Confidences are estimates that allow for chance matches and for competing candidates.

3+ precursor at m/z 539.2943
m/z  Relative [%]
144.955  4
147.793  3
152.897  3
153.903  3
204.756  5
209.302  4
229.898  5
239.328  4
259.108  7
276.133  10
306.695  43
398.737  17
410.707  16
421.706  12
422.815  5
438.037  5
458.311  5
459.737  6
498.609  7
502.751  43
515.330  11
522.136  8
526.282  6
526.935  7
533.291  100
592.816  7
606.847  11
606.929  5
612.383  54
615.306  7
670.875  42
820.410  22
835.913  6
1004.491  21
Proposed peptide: FQQRPYPSPGAVLR
Posterior probability: 99%
Modified residues: none
Calculated monoisotopic mass: 1614.8631 Da
Matched intensity: 80%
Protein: Polyglutamine-binding protein 1 (Pqbp1, Q91VJ5)
Location: 238-251
Species: Mus musculus
Termini: one end was not made by the enzyme
Stretches of unproven order: F1-Q2, R4-Y6, P7-S8, V12-R14
Peak annotations:
259.108 b(2)-NH3+
276.133 b(2)+
306.695 y(6)++
398.737 y(8)++
410.707 b(6)++
458.311 y(4)+
502.751 b(8)++
515.330 y(5)+
533.291 prec-H2O+++
606.847 y(11)++
612.383 y(6)+
615.306 b(11)++
670.875 y(12)++
820.410 b(6)+
1004.491 b(8)+

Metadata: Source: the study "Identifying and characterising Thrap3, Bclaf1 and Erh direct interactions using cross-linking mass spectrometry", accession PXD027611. Source organism: Mus musculus. Sample details: strain: mouse embryonic stem cells; material: nuclear extract; treatment: DSSO cross-linking; extract: anti-ARID1A immunoprecipitation, high-pH reversed-phase fractionated. Peptides were produced with trypsin as the protease. MS2 spectra: CID, acquired on Orbitrap Fusion Lumos.